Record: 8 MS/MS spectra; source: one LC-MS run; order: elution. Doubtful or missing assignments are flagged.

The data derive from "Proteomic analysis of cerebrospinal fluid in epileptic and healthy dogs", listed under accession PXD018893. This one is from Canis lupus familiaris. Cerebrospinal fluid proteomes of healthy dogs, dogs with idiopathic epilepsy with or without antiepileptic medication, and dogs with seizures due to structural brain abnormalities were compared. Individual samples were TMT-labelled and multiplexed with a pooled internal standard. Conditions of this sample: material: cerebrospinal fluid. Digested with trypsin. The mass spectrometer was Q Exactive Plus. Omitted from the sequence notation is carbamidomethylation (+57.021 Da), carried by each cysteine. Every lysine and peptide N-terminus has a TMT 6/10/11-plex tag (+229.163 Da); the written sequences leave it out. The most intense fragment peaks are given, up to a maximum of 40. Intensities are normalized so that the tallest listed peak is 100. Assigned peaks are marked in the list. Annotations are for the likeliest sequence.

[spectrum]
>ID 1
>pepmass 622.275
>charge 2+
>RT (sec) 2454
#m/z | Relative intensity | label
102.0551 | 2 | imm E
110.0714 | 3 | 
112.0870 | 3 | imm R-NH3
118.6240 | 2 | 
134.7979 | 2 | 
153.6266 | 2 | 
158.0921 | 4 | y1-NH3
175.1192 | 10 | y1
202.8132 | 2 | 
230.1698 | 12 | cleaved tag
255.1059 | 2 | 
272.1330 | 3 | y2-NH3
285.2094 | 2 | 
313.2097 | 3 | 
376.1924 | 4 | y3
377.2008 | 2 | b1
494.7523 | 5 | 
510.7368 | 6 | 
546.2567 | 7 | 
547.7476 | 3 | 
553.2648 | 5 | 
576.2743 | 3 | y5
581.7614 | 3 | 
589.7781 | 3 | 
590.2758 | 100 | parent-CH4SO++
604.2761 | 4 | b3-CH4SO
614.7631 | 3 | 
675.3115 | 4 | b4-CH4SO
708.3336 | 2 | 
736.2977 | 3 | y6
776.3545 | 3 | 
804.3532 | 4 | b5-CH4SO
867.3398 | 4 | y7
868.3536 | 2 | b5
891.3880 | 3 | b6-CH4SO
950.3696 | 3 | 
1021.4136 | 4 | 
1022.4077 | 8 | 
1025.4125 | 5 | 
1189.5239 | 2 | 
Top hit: M(ox)MCAESNR (fairly high, 90%)
Chemical formula: C44[13C]4H83N14[15N]O17S3
Share of listed intensity explained: 68%
Stretches of unproven order: A4-E5, S6-N7

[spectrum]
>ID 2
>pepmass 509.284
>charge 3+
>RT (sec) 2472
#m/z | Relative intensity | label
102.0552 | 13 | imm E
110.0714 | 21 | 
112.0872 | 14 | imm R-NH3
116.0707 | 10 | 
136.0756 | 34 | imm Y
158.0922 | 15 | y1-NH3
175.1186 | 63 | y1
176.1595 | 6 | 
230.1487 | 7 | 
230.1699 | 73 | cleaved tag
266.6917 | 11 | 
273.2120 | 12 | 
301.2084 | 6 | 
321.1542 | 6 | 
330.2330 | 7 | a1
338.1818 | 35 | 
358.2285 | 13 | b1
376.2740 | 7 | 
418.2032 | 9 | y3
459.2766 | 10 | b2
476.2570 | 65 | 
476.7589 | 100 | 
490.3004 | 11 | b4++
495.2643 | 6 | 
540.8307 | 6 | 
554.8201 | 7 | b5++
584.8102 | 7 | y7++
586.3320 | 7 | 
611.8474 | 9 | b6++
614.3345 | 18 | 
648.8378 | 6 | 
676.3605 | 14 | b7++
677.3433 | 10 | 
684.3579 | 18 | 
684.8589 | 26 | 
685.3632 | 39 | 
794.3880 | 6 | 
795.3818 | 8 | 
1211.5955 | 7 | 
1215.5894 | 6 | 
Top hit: QTYKENER (fairly high, 85%)
Chemical formula: C60[13C]8H110N16[15N]2O21
Share of listed intensity explained: 40%
Stretches of unproven order: Y3-K4

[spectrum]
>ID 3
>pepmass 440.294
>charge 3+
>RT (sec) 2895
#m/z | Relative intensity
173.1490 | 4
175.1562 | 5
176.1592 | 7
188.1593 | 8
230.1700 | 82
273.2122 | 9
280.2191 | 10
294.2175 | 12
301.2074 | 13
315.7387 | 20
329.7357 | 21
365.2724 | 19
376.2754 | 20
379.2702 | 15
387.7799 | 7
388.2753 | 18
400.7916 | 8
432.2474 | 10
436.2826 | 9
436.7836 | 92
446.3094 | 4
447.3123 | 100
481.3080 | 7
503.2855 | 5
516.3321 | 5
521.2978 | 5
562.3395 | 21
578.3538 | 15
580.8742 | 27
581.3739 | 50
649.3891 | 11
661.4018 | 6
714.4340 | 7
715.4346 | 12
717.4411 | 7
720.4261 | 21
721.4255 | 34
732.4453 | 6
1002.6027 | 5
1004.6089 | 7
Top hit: unidentified

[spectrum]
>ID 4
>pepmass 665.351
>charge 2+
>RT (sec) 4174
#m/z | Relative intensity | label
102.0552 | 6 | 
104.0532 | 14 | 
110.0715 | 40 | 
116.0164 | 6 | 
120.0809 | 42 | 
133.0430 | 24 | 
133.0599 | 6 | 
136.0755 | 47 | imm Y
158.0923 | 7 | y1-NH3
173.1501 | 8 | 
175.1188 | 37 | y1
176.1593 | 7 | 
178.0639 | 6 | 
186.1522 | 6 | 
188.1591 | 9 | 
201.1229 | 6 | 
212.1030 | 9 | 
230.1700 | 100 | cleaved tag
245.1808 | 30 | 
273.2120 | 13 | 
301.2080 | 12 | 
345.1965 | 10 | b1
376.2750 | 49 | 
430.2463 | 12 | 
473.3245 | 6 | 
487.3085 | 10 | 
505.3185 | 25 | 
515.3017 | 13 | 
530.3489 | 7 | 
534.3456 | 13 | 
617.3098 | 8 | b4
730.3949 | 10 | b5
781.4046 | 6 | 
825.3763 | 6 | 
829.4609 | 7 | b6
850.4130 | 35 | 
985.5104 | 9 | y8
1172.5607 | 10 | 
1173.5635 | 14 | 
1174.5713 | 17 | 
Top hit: DGNTLVYYR (medium, 70%)

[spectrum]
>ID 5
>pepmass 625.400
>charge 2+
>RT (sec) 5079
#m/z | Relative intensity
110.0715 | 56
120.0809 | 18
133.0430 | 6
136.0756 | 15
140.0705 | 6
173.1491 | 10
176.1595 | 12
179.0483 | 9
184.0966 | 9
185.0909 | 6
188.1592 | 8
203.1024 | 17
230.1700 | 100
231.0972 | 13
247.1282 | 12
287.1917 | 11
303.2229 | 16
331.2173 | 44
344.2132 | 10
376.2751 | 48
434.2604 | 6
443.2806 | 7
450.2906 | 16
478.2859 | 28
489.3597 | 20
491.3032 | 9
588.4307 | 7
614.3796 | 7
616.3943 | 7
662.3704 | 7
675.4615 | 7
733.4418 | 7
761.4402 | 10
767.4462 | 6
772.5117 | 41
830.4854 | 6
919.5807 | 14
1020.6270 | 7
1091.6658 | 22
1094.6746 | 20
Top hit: no confident match

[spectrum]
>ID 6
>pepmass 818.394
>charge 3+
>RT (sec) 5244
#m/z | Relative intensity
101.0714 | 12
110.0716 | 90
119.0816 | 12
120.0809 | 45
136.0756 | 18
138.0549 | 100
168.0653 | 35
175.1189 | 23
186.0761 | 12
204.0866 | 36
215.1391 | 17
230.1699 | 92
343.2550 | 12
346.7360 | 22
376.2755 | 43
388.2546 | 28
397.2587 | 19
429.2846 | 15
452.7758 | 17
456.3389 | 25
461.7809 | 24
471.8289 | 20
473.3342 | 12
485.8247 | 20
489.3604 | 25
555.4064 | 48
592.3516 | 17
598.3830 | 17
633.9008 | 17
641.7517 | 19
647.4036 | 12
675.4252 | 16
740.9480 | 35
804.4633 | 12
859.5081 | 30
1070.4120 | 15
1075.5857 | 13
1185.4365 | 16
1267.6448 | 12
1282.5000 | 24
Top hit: unknown

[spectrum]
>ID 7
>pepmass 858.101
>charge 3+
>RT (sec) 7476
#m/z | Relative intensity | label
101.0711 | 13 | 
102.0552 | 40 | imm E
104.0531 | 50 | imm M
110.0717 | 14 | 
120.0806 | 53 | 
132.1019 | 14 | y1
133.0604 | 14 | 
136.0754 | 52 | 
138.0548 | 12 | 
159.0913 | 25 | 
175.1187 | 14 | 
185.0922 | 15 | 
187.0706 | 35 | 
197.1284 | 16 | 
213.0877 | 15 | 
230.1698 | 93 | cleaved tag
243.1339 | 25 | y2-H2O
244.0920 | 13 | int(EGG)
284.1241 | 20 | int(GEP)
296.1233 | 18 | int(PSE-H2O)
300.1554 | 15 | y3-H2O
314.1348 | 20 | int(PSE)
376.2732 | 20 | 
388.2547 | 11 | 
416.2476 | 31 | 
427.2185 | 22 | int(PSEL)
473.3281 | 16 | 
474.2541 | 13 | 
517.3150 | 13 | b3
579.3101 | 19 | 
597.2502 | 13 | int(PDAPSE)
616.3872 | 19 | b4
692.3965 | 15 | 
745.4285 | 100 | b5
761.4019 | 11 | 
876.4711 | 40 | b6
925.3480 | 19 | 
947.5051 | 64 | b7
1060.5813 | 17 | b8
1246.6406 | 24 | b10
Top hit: SLSVEMALGEPDAPSELLEGGEI (fairly high, 90%)
Chemical formula: C108[13C]4H183N24[15N]O41S
Share of listed intensity explained: 59%
Stretches of unproven order: S1-S3, G9-E10, P11-E22

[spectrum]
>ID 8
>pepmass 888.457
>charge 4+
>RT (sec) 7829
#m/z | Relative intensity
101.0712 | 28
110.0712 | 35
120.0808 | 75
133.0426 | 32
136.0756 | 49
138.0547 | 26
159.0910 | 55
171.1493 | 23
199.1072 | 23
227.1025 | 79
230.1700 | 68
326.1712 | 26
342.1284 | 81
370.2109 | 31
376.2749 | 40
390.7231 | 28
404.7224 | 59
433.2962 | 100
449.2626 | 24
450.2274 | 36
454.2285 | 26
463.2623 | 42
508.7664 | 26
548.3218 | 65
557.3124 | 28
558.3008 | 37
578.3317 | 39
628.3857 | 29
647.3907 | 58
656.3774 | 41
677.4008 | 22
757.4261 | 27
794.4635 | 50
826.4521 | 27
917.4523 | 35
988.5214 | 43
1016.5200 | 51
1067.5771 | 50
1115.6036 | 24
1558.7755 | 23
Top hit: none found